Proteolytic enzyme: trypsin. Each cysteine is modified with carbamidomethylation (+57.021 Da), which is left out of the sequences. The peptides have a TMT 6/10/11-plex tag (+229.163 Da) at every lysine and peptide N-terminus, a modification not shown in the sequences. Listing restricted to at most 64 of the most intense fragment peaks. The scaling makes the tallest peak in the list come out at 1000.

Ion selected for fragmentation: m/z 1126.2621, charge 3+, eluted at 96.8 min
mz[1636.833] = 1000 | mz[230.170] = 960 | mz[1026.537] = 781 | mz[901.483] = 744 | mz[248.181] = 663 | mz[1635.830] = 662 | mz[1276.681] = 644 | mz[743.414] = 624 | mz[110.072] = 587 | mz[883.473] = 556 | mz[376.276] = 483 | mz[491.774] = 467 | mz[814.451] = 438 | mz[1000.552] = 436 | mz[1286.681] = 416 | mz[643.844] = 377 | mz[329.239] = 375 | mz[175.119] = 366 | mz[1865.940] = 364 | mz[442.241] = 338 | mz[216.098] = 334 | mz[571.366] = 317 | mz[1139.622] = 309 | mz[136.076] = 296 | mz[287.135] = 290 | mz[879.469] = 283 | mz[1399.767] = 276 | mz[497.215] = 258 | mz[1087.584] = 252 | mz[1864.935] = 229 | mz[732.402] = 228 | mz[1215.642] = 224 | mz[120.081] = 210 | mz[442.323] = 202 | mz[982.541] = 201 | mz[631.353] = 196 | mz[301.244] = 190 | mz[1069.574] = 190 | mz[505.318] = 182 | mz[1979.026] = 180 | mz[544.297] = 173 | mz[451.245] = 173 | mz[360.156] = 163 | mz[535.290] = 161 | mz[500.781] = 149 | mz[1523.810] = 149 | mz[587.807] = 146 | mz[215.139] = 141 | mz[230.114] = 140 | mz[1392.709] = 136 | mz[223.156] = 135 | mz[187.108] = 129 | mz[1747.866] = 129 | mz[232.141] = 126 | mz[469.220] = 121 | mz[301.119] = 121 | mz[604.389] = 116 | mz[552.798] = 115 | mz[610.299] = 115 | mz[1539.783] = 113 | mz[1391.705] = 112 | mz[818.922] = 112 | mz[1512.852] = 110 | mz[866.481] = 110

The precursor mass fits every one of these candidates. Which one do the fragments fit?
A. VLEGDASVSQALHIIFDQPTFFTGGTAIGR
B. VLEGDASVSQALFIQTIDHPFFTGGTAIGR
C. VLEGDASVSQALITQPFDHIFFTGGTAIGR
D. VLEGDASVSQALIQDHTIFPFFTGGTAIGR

Option C.

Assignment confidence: very high, 99%
Identified fragments: 110.07 imm(H), 120.08 imm(F), 175.12 y1, 187.11 internal SV, 215.14 internal IT, 216.10 internal SQ, 230.11 internal TQ, 230.17 cleaved tag, 232.14 y2, 287.14 internal SQA, 301.24 a1, 329.24 b1, 360.16 internal PFD, 442.32 b2, 497.22 internal PFDH, 571.37 b3, 610.30 internal PFDHI, 631.35 y7, 732.40 y8, 743.41 b5, 814.45 b6, 879.47 y9, 883.47 b7-H2O, 901.48 b7, 982.54 b8-H2O, 1000.55 b8, 1026.54 y10, 1069.57 b9-H2O, 1087.58 b9, 1139.62 y11, 1215.64 b10, 1276.68 y12, 1286.68 b11, 1391.71 y13, 1392.71 y13 iso1, 1399.77 b12, 1512.85 b13, 1635.83 y15, 1636.83 y15 iso1, 1864.94 y17, 1865.94 y17 iso1